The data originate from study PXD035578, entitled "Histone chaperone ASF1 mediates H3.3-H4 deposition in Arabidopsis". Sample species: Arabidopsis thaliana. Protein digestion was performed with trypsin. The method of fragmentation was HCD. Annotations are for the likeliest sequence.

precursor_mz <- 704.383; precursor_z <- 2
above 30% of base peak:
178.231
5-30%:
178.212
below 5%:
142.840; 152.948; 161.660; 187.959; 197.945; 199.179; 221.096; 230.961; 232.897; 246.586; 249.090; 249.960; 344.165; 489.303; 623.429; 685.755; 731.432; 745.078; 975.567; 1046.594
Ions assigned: 489.303 -> y5 | 731.432 -> y7 +LE | 975.567 -> y9 +ML | 1046.594 -> y10 +A | 249.090 -> b2 +M[Oxidation]T | 344.165 -> b3-H2O | 221.096 -> a2
Putative IDs:
  M[Oxidation]TIAMLLESIAAK (0.90)
Molecular formula: C61H110N14O19S2
Calculated monoisotopic mass: 1406.7513 Da
Explained intensity: 12%
Cleavages seen: 5 of 12
Neutral mass: 1406.751 Da
Order not fixed by the main ion series: M1-T2, M5-L6, L7-E8, S9-K13